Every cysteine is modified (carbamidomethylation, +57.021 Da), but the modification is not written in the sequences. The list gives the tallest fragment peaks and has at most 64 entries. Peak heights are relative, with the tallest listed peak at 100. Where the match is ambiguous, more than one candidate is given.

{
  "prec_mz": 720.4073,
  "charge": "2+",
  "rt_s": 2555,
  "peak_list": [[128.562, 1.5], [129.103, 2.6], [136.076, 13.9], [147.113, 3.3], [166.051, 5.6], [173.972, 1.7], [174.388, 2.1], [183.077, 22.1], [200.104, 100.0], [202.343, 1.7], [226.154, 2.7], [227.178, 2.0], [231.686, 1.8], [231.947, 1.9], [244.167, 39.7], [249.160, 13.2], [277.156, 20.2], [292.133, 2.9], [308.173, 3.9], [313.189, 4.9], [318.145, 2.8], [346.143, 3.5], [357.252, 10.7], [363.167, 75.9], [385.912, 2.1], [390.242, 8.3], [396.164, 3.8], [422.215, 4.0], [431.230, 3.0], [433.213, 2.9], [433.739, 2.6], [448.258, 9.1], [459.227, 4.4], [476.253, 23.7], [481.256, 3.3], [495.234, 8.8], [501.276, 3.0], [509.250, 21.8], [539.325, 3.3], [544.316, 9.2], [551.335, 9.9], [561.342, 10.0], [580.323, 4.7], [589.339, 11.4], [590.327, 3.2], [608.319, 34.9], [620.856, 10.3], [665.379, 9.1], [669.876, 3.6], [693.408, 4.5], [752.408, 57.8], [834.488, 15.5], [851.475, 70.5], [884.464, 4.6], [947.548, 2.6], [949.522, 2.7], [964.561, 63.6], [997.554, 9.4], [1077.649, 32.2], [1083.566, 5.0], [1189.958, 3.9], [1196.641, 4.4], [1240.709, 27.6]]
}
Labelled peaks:
200.104	b2
363.167	b3
851.475	y8
964.561	y9
752.408	y7
244.167	y2
1077.649	y10
1240.709	y11
476.253	b4
183.077	b2-NH3
277.156	int. YL
136.076	Y immonium
249.160	int. YL-CO
589.339	b5
357.252	y3
620.856	y11++
561.342	a5
551.335	y5
448.258	a4
665.379	y6
390.242	int. YLL
1083.566	b10
459.227	b4-NH3
1196.641	b11
422.215	int. NGHL
308.173	int. GHL
396.164	int. SNGH
346.143	b3-NH3
147.113	y1
539.325	y10++
292.133	int. QY
226.154	y2-H2O
129.103	y1-H2O
227.178	int. LL
Peptide: AQYLLVSNGHLPK, 0.99
Molecular formula: C66H106N18O18
Precursor mass error: +4.7 ppm
Explained intensity: 80%
Source protein: Leucine-rich repeats and immunoglobulin-like domains protein 1 (LRIG1, Q96JA1)
Position in protein: 1052-1064
Organism: Homo sapiens
Stretches of unproven order: A1-Q2, G9-H10

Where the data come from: The sample originates from Homo sapiens. MS/MS fragmentation: HCD.